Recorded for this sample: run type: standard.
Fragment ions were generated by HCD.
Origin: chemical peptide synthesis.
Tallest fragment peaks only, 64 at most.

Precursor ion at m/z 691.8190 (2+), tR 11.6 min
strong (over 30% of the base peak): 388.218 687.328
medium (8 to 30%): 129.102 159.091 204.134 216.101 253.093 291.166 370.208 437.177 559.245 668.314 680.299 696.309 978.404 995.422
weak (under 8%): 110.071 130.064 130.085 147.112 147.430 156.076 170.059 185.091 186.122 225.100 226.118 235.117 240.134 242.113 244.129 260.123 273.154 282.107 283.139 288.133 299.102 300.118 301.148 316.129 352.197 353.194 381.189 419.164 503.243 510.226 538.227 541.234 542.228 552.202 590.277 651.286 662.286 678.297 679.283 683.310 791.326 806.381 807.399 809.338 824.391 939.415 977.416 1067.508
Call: WEKDHPSDPSGK
Probability: 0.99
Modified residues: none; Calculated mass: 1381.6262 Da; Share of listed intensity explained: 79%; Measured neutral mass: 1381.623 Da; Order not shown by the fragments: W1-E2
Annotated peaks:
147.112,y1 +K
204.134,y2 +G
291.166,y3 +S
388.218,y4 +P
503.243,y5 +D
590.277,y6 +S
687.328,y7 +P
824.391,y8 +H
939.415,y9 +D
1067.508,y10 +K
316.129,b2 +WE
559.245,b4 +KD
696.309,b5 +H
995.422,b8 +PSD
129.102,y1-H2O
130.085,y1-NH3
186.122,y2-H2O
273.154,y3-H2O
370.208,y4-H2O
806.381,y8-H2O
541.234,b4-H2O
542.228,b4-NH3
678.297,b5-H2O
679.283,b5-NH3
977.416,b8-H2O
538.227,b9-NH3²⁺
288.133,a2
668.314,a5
683.310,precursor-NH3²⁺
185.091,PS internal
235.117,HP internal
242.113,PSG internal
244.129,KD internal
253.093,DH internal
282.107,PSD-H2O internal
300.118,PSD internal
381.189,KDH internal
437.177,DHPS internal
510.226,EKDH internal
110.071,H immonium
159.091,W immonium